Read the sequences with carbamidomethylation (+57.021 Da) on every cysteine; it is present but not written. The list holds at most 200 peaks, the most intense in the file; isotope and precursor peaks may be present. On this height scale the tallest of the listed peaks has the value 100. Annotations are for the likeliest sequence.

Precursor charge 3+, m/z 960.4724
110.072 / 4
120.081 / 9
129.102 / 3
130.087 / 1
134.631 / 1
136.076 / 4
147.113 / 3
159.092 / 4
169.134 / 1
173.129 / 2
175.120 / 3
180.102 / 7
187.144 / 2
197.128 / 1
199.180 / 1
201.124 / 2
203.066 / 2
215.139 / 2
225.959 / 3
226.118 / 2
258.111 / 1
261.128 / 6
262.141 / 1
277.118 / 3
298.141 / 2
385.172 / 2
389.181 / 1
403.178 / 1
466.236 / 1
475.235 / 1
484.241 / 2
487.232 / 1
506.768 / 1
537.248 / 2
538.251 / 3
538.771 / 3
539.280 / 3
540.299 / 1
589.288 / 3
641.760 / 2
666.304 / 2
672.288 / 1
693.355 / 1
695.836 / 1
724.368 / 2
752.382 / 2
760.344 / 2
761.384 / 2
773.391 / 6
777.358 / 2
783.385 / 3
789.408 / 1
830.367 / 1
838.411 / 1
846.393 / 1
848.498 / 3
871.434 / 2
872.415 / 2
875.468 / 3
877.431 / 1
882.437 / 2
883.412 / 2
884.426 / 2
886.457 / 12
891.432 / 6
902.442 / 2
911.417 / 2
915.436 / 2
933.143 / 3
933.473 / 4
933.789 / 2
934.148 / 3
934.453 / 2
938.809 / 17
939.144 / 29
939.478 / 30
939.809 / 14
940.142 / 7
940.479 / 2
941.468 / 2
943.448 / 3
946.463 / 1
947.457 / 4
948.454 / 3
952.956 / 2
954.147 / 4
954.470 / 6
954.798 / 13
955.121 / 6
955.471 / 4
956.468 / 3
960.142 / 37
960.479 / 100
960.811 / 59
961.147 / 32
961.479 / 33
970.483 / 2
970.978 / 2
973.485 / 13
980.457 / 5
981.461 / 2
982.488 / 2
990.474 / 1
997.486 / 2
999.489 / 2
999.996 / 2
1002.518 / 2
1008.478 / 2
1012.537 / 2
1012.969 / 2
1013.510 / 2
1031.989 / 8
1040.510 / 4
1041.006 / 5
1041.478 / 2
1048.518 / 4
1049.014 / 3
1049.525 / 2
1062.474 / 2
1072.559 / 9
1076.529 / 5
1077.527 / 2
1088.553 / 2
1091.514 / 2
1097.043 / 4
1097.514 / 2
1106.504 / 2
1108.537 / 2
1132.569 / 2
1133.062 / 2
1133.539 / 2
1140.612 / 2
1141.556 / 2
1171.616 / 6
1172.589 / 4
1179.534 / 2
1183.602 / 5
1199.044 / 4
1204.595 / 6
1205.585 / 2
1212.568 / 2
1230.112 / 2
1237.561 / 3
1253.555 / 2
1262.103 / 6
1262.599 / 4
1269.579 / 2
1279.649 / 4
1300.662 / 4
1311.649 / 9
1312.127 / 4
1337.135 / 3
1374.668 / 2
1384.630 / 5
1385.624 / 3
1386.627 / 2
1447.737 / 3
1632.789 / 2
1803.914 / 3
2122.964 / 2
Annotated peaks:
y1: 175.120
y5: 537.248
y7: 783.385
y10: 1076.529
y10^2: 538.771
y11: 1204.595
y12^2: 695.836
b8: 848.498
b10: 1140.612
b16^2: 970.483
b18^2: 1048.518
y10-CH4SO: 1012.537
y10-CH4SO^2: 506.768
b17-NH3^2: 990.474
prec-CH4SO^3: 938.809
prec-H2O^3: 954.147
prec-NH3^3: 954.470
prec^3: 960.142
imm. H: 110.072
imm. F: 120.081
imm. Y: 136.076
imm. W: 159.092
y5 13C: 538.251
prec-CH4SO^3 13C: 939.144
prec-CH4SO^3 13C2: 939.478
prec-CH4SO^3 13C3: 939.809
prec-NH3^3 13C: 954.798
prec^3 13C: 960.479
prec^3 13C2: 960.811
prec^3 13C3: 961.147
b16^2 13C: 970.978
b18^2 13C: 1049.014
b18^2 13C2: 1049.525
y10 13C: 1077.527
Peptide candidates:
1. RPEGVPLVYESFNWQHGVFVGASM(ox)R as its M+1 isotope (prob. 50%)

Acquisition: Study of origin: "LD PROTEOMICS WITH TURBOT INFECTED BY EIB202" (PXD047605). The sample was prepared from Scophthalmus maximus. Sample details: material: liver lipid droplets; time: 48 hours post-injection; treatment: PBS injection (control). Proteolysis was carried out with trypsin. Setup: Q Exactive HF, HCD.